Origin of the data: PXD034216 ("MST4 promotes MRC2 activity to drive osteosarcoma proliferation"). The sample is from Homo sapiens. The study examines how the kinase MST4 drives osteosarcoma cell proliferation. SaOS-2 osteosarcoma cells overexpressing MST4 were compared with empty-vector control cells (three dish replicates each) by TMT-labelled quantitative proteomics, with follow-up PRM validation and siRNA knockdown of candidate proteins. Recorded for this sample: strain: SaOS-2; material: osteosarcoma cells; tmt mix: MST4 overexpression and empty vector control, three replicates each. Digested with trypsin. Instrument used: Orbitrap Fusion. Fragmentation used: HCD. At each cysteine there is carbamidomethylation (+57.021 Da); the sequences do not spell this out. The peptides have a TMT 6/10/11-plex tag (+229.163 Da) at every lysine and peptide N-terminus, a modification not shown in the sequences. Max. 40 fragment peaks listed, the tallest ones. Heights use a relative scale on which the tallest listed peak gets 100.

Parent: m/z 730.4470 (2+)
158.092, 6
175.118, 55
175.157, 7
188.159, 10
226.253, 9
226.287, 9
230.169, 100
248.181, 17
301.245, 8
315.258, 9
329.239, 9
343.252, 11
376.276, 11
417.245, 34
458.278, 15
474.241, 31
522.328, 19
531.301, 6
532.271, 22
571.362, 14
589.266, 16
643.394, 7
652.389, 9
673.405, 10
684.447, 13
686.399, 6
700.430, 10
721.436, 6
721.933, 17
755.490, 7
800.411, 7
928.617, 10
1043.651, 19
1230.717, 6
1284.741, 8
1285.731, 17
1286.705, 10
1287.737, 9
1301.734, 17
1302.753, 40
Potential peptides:
1. LIKDDIER | fairly confident, 95%
Calculated monoisotopic mass: 1458.8812 Da | Mass error: -1.2 ppm | Explained intensity: 49% | Cleavages seen: 4 of 7 | Observed mass: 1458.879 Da | Order not fixed by the main ion series: I2-D4, I6-E7
Peak labels:
158.09,y1-NH3
175.12,y1
230.17,intact tag
315.26,a1
343.25,b1
417.25,y3
522.33,b5 2+
532.27,y4
643.39,b7 2+
721.44,p-H2O 2+
721.93,p-NH3 2+
928.62,b4
1043.65,b5